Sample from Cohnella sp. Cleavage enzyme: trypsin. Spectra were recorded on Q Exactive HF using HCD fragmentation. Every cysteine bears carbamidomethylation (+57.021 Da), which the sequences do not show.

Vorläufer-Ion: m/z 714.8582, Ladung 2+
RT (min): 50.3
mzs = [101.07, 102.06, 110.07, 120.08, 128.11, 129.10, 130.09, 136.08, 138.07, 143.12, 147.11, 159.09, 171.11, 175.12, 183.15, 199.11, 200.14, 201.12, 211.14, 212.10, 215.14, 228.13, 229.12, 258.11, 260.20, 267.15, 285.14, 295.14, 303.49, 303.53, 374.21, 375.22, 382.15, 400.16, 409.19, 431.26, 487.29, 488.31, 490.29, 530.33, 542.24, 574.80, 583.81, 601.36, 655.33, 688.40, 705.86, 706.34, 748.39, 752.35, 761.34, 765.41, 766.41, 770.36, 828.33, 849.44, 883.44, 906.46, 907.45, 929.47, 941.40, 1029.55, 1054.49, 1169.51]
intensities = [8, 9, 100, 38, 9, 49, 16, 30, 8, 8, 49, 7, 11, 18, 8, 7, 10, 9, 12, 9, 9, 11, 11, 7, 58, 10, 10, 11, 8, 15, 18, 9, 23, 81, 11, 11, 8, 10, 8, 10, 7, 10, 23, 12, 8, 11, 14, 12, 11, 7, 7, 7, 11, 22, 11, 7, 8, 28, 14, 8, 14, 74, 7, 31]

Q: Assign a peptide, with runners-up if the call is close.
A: DFHPDDTIIEVK (0.99)

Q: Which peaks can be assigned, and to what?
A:
147.11 → y1
375.22 → y3
488.31 → y4
1029.55 → y9
583.81 → y10++
400.16 → b3
828.33 → b7
941.40 → b8
1054.49 → b9
129.10 → y1-H2O
130.09 → y1-NH3
574.80 → y10-H2O++
382.15 → b3-H2O
705.86 → precursor-H2O++
706.34 → precursor-NH3++
201.12 → int EV-CO
215.14 → int TI
229.12 → int EV
285.14 → int FH
542.24 → int PDDTI
655.33 → int PDDTII
102.06 → Imm-E
110.07 → Imm-H
120.08 → Imm-F